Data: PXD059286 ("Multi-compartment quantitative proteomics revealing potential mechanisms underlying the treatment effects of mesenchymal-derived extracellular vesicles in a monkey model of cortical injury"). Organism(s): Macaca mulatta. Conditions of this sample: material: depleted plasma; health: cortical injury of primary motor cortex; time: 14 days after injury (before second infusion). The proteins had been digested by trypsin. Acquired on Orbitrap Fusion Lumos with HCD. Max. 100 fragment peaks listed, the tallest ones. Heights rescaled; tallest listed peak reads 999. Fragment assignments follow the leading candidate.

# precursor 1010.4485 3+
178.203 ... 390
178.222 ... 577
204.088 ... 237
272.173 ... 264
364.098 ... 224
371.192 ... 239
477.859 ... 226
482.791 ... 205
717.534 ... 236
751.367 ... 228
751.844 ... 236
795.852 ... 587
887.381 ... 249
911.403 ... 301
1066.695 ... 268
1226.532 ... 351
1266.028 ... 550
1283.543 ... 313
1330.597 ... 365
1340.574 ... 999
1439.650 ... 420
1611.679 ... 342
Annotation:
272.173  y(2)
371.192  b(4)
751.367  y(6)
795.852  b(14)²⁺
911.403  y(7)
1226.532  y(9)
1266.028  y(21)²⁺
1283.543  y(10)
1340.574  y(11)
1439.650  y(12)
1611.679  y(14)
Assignment: AGLEKNYC(cam)RNPDGDVGGPW(diox)C(cam)YTTNPR, about even